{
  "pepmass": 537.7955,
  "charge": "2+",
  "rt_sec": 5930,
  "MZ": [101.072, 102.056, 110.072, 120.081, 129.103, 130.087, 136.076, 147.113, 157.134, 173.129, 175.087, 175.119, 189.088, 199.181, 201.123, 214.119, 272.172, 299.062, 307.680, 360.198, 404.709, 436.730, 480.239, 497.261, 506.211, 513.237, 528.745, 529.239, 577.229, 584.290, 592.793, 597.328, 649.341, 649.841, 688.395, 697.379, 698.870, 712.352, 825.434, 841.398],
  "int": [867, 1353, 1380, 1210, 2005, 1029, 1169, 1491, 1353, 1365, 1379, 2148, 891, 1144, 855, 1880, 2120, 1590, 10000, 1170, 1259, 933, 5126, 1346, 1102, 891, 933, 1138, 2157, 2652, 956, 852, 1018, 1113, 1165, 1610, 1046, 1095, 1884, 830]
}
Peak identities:
147.113 y1
688.395 y6
129.103 y1-H2O
130.087 y1-NH3
436.730 y7-H2O 2+
157.134 a2
102.056 Imm-E
Best hit: LAW(ox)ALIEDK
Probability correct: 0.25
Precursor neutral mass: 1073.576 Da

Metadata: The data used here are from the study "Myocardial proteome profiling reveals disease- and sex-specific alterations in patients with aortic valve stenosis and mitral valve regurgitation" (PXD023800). Organism(s): Homo sapiens. Sample details: run type: pooled QC; method: Q Exactive HF-X, label-free data-dependent acquisition, unfractionated. The protease used was trypsin. Precursors were fragmented using HCD.